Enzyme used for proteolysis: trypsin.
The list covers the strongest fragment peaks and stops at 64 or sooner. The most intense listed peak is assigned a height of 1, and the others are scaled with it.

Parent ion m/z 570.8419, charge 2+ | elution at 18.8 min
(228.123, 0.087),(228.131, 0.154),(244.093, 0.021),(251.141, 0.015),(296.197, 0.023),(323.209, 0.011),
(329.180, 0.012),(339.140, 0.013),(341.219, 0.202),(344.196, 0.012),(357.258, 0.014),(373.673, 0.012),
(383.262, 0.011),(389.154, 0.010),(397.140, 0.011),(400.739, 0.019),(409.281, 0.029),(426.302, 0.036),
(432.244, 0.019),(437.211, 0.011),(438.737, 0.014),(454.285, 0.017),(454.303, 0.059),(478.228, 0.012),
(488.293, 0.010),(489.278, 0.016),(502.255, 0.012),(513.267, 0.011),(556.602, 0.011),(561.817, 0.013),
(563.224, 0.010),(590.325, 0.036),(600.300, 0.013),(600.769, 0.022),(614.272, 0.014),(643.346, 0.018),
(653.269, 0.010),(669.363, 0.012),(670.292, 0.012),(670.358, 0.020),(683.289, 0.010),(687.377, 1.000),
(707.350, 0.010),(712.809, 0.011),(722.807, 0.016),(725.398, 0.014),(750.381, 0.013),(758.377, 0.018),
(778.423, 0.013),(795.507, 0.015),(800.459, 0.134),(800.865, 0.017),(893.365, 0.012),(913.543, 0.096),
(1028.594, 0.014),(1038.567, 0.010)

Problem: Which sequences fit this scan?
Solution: INLIPTISNR
Assignment confidence: 0.99

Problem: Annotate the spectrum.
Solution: 687.377 = y6; 341.219 = b3; 228.131 = b2; 800.459 = y7; 913.543 = y8; 454.303 = b4; 590.325 = y5; 670.358 = y6-NH3; 400.739 = y7++; 489.278 = y4; 344.196 = y6++; 669.363 = y6-H2O; 323.209 = b3-H2O; 513.267 = internal PTISN

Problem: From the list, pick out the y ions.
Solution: y4, y5, y6, y7 and y8.